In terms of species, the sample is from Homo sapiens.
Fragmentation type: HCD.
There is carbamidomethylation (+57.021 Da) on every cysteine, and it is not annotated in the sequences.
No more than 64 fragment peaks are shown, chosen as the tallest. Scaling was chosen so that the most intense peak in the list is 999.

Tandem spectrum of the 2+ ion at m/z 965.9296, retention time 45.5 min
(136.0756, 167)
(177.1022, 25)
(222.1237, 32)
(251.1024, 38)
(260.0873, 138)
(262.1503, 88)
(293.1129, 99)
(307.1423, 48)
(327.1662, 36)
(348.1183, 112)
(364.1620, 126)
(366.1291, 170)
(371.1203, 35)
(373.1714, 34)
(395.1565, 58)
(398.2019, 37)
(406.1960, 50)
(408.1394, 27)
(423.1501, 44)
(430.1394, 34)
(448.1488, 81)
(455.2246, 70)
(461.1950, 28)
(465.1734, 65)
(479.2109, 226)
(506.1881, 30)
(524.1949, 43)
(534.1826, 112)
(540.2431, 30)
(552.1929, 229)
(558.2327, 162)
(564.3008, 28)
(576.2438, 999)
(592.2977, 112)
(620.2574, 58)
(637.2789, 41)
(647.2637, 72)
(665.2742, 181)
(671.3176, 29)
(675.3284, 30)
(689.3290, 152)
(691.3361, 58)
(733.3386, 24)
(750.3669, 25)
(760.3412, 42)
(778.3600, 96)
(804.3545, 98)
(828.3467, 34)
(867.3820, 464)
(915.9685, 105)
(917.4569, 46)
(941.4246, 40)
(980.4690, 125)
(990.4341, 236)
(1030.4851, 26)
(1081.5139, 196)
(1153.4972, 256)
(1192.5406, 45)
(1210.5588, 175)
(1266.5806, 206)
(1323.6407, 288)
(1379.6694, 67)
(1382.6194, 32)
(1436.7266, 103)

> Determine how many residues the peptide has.
Peptide length = 16 residues.

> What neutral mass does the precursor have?
Subtract 1.00728 from the m/z and multiply the result by 2: 1929.845 Da.

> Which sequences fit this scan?
SGDYEILYWDIPN[+0.9840]GCK
P(correct): 99%

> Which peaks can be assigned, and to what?
576.2438 y5, 1153.4972 y9, 990.4341 y8, 552.1929 b5, 1266.5806 y10, 665.2742 b6, 136.0756 Y immonium, 689.3290 y6, 260.0873 b3, 364.1620 y3, 534.1826 b5-18, 293.1129 internal YE, 804.3545 y7, 778.3600 b7, 647.2637 b6-18, 1379.6694 y11, 465.1734 internal YWD, 395.1565 a4, 406.1960 internal YEI, 307.1423 y2, 423.1501 b4, 524.1949 a5, 637.2789 a6, 941.4246 b8, 430.1394 internal PN[+0.9840]GC, 408.1394 internal DYE, 750.3669 a7

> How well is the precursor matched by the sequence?
From the calculated m/z, 965.9300, an error of -0.4 ppm follows.

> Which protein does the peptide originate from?
Echinoderm microtubule-associated protein-like 4 (EML4, Q9HC35), residues 740 to 755.

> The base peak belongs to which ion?
The peak at m/z 576.2438 is y5: the last 5 residues (PNGCK), charge 1+.

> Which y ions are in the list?
y2, y3, y5, y6, y7, y8, y9, y10 and y11.